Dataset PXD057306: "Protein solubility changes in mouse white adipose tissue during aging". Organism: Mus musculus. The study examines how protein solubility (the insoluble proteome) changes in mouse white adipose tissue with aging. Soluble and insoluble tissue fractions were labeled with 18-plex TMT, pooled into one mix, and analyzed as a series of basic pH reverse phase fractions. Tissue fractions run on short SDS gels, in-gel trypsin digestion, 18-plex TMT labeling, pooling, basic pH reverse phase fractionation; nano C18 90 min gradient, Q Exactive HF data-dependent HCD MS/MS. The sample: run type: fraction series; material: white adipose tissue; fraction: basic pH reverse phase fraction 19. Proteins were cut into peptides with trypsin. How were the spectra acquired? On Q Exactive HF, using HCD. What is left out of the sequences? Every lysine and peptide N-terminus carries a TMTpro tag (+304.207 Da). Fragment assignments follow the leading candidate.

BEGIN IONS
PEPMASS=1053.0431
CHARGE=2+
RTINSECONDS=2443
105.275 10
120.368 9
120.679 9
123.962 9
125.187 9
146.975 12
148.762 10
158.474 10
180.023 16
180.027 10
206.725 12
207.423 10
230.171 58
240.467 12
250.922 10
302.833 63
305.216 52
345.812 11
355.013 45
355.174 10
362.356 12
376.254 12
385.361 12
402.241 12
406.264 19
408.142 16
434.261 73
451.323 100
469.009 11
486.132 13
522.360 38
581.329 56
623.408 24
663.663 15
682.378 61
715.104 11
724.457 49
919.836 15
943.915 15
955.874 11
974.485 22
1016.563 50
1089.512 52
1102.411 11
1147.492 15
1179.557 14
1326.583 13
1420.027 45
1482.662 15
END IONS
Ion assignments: 305.216 [tag ion] | 406.264 [a_1] | 408.142 [internal YED] | 434.261 [b_1] | 451.323 [y_1] | 522.360 [y_2] | 581.329 [b_2] | 623.408 [y_3] | 682.378 [b_3] | 724.457 [y_4] | 974.485 [b_5] | 1016.563 [y_6] | 1089.512 [b_6] | 1482.662 [b_9]
Top candidate: EFTYEDYETTAK (high, 99%)
Modified residues: only the fixed ones
Calculated mass: 2104.0498 Da
Explained intensity: 52%
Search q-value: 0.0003
Neutral mass: 2104.072 Da